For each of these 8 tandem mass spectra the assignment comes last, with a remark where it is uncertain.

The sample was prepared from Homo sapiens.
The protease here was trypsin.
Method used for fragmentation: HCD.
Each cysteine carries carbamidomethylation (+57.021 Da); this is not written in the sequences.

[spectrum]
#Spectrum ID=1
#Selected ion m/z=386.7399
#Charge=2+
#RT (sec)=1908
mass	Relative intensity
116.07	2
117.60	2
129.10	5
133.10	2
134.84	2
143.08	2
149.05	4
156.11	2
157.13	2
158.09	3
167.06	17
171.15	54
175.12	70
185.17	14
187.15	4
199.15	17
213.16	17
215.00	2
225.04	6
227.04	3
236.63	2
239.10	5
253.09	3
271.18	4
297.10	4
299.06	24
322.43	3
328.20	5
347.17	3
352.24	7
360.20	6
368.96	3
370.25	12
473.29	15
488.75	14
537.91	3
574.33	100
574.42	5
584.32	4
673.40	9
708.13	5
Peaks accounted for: [(175.12, "y1 +R"), (360.20, "y3 +NA"), (473.29, "y4 +L"), (574.33, "y5 +T"), (673.40, "y6 +V"), (199.15, "b2 +VV"), (158.09, "y1-NH3"), (328.20, "y6-H2O 2+"), (171.15, "a2")]
Call: VVTLNAR
Match probability: 98%
Modifications: none | Chemical formula: C33H61N11O10 | Explained intensity: 60%

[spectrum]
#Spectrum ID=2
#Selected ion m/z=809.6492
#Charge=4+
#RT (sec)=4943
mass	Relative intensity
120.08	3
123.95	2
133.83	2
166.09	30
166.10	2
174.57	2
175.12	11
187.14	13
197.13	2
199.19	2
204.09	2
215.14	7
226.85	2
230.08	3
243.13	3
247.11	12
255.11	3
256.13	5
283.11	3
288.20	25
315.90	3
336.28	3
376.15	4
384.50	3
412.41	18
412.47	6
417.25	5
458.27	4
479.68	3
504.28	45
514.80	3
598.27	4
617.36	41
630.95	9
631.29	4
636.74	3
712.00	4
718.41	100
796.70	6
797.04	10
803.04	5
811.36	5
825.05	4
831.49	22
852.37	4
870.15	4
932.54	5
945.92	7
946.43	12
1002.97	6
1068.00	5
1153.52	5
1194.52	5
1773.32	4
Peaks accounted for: [(175.12, "y1 +R"), (288.20, "y2 +I"), (417.25, "y3 +E"), (504.28, "y4 +S"), (617.36, "y5 +L"), (718.41, "y6 +T"), (831.49, "y7 +L"), (932.54, "y8 +T"), (247.11, "b2 +VM(+15.99)"), (376.15, "b3 +E"), (630.95, "b15 3+"), (187.14, "internal TL-CO"), (197.13, "internal TL-H2O"), (215.14, "internal TL"), (243.13, "internal IE")]
Call: VM(+15.99)EETYYHHIYHTVAIEGNTLTLSEIR
Match probability: 90%
Modifications: oxidation on M2 | Chemical formula: C144H219N37O46S | Explained intensity: 60%

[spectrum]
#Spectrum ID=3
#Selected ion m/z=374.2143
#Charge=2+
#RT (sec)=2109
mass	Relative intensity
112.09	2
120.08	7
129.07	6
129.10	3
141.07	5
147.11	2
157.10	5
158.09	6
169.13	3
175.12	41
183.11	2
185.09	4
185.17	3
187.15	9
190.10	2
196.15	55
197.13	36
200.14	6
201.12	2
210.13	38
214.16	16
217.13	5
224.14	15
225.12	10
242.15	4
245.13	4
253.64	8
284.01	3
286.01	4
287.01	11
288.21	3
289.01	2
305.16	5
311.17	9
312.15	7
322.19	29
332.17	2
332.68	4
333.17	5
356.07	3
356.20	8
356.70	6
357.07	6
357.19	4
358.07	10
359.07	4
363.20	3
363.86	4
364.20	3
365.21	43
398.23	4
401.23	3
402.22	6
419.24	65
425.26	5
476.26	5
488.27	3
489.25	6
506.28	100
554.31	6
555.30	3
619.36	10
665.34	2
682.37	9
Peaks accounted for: [(175.12, "y1 +R"), (322.19, "y2 +F"), (419.24, "y3 +P"), (506.28, "y4 +S"), (253.64, "y4 2+"), (619.36, "y5 +L"), (242.15, "b2 +QL"), (158.09, "y1-NH3"), (305.16, "y2-NH3"), (401.23, "y3-H2O"), (402.22, "y3-NH3"), (488.27, "y4-H2O"), (489.25, "y4-NH3"), (245.13, "y4-NH3 2+"), (224.14, "b2-H2O"), (225.12, "b2-NH3"), (311.17, "b3-H2O"), (312.15, "b3-NH3"), (555.30, "b5-H2O"), (214.16, "a2"), (365.21, "precursor-H2O 2+"), (157.10, "internal SP-CO"), (183.11, "internal LS-H2O"), (185.09, "internal SP"), (201.12, "internal LS"), (112.09, "imm. R-NH3"), (120.08, "imm. F")]
Call: QLSPFR
Match probability: 99%
Modifications: none | Chemical formula: C34H54N10O9 | Explained intensity: 59%

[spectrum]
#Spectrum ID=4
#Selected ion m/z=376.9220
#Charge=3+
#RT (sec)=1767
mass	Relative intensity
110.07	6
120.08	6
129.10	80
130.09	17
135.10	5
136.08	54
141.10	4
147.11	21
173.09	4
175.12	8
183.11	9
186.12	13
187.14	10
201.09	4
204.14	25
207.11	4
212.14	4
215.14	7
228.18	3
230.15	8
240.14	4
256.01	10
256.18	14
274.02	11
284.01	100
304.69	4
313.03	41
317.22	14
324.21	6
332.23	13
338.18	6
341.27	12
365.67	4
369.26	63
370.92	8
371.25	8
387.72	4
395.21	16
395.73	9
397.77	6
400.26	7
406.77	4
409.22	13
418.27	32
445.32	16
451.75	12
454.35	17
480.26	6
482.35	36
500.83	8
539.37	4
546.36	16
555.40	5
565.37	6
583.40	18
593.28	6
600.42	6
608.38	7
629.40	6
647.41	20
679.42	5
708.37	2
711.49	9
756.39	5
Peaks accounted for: [(147.11, "y1 +K"), (204.14, "y2 +G"), (317.22, "y3 +L"), (418.27, "y4 +T"), (546.36, "y5 +K"), (647.41, "y6 +T"), (324.21, "y6 2+"), (256.18, "b2 +RV"), (369.26, "b3 +L"), (482.35, "b4 +I"), (583.40, "b5 +T"), (711.49, "b6 +K"), (406.77, "b7 2+ +T"), (129.10, "y1-H2O"), (130.09, "y1-NH3"), (186.12, "y2-H2O"), (400.26, "y4-H2O"), (629.40, "y6-H2O"), (397.77, "b7-H2O 2+"), (228.18, "a2"), (341.27, "a3"), (454.35, "a4"), (555.40, "a5"), (370.92, "precursor-H2O 3+"), (371.25, "precursor-H2O 3+ 13C")]
Call: RVLITKTLGK
Match probability: 99%
Modifications: none | Chemical formula: C51H97N15O13 | Explained intensity: 50%

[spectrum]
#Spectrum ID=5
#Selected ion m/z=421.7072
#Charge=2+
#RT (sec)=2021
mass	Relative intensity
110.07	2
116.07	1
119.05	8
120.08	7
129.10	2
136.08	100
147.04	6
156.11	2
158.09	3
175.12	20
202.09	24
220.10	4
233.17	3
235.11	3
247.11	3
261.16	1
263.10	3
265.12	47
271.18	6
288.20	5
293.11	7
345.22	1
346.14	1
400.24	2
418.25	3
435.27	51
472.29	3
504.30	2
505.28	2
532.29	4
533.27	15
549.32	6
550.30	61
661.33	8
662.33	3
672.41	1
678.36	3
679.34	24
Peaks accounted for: [(175.12, "y1 +R"), (288.20, "y2 +I"), (435.27, "y3 +F"), (550.30, "y4 +N(+0.98)"), (679.34, "y5 +E"), (293.11, "b2 +YE"), (158.09, "y1-NH3"), (271.18, "y2-NH3"), (418.25, "y3-NH3"), (532.29, "y4-H2O"), (533.27, "y4-NH3"), (661.33, "y5-H2O"), (265.12, "a2"), (233.17, "internal FI-CO"), (235.11, "internal N(+0.98)F-CO"), (261.16, "internal FI"), (263.10, "internal N(+0.98)F"), (120.08, "imm. F"), (136.08, "imm. Y")]
Call: YEN(+0.98)FIR
Match probability: 50%
Lower-ranked matches: YEN(+0.98)FLR - 50%
Leucine and isoleucine cannot be told apart here.

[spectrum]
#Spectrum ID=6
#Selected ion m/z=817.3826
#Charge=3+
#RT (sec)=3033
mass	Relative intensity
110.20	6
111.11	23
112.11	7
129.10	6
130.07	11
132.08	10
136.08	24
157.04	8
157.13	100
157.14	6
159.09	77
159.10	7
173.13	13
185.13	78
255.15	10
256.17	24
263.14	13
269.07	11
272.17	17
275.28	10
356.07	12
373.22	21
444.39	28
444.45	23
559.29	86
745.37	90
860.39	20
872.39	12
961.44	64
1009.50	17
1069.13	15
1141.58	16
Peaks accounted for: [(272.17, "y2 +PR"), (373.22, "y3 +T"), (559.29, "y5 +GE"), (745.37, "y6 +W"), (860.39, "y7 +D"), (961.44, "y8 +T"), (185.13, "b2 +AI"), (256.17, "b3 +A"), (1009.50, "b10"), (255.15, "y2-NH3"), (157.13, "a2"), (136.08, "imm. Y"), (159.09, "imm. W")]
Call: AIALDPAHGYMYWTDWGETPR
Match probability: 90%
Modifications: none | Chemical formula: C113H156N28O32S | Explained intensity: 72%

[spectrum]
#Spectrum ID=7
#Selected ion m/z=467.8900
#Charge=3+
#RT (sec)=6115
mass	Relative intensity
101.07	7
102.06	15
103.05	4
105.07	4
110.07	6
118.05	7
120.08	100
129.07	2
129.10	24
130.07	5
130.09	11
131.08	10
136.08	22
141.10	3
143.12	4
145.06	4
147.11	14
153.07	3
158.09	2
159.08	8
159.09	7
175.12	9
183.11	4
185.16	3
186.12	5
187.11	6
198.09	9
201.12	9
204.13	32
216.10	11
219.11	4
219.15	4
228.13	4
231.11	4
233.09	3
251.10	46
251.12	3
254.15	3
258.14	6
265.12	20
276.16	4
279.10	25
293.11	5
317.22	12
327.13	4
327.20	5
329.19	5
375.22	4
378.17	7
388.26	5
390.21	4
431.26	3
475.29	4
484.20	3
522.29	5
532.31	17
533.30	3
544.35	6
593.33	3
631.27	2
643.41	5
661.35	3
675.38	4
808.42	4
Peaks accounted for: [(147.11, "y1 +K"), (204.13, "y2 +G"), (317.22, "y3 +L"), (388.26, "y4 +A"), (475.29, "y5 +S"), (532.31, "y6 +G"), (661.35, "y7 +E"), (808.42, "y8 +F"), (279.10, "b2 +DY"), (378.17, "b3 +V"), (129.10, "y1-H2O"), (130.09, "y1-NH3"), (186.12, "y2-H2O"), (187.11, "y2-NH3"), (258.14, "y6-NH3 2+"), (251.10, "a2"), (131.08, "internal SA-CO"), (145.06, "internal GS"), (159.08, "internal SA"), (198.09, "internal GSA-H2O"), (216.10, "internal GSA"), (102.06, "imm. E"), (120.08, "imm. F"), (136.08, "imm. Y")]
Call: DYVSQ(+0.98)FEGSALGK
Match probability: 75%
Lower-ranked matches: DYVSQFEGSALGK at M+1 - 25%
Deamidation and a 13C precursor both add about 1 Da.

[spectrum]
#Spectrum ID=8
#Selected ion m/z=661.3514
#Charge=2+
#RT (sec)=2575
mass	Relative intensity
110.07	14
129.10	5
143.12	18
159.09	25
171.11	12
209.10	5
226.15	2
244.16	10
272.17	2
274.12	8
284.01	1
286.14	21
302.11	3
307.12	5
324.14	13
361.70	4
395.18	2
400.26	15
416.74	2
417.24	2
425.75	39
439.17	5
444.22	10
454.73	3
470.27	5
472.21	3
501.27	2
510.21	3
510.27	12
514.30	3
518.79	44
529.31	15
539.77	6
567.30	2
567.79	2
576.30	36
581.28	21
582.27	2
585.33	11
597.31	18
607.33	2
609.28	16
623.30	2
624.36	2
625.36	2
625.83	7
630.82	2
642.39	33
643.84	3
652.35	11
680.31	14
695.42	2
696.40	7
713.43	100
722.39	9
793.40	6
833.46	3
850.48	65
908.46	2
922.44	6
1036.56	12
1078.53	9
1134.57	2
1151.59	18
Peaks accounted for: [(244.16, "y2 +PK"), (400.26, "y3 +R"), (529.31, "y4 +E"), (642.39, "y5 +L"), (713.43, "y6 +A"), (850.48, "y7 +H"), (425.75, "y7 2+"), (1036.56, "y8 +W"), (518.79, "y8 2+"), (1151.59, "y9 +D"), (576.30, "y9 2+"), (625.83, "y10 2+ +V"), (171.11, "b2 +AV"), (286.14, "b3 +D"), (472.21, "b4 +W"), (609.28, "b5 +H"), (680.31, "b6 +A"), (793.40, "b7 +L"), (922.44, "b8 +E"), (1078.53, "b9 +R"), (539.77, "b9 2+"), (129.10, "y1-H2O"), (226.15, "y2-H2O"), (625.36, "y5-NH3"), (695.42, "y6-H2O"), (696.40, "y6-NH3"), (833.46, "y7-NH3"), (416.74, "y7-H2O 2+"), (417.24, "y7-NH3 2+"), (510.27, "y8-NH3 2+"), (1134.57, "y9-NH3"), (567.30, "y9-H2O 2+"), (567.79, "y9-NH3 2+"), (143.12, "a2"), (444.22, "a4"), (581.28, "a5"), (652.35, "precursor-H2O 2+"), (209.10, "internal HA"), (274.12, "internal DW-CO"), (302.11, "internal DW"), (324.14, "internal WH"), (395.18, "internal WHA"), (439.17, "internal DWH"), (470.27, "internal ALER"), (510.21, "internal DWHA"), (110.07, "imm. H"), (159.09, "imm. W")]
Call: AVDWHALERPK
Match probability: 99%
Modifications: none | Chemical formula: C60H92N18O16 | Explained intensity: 90%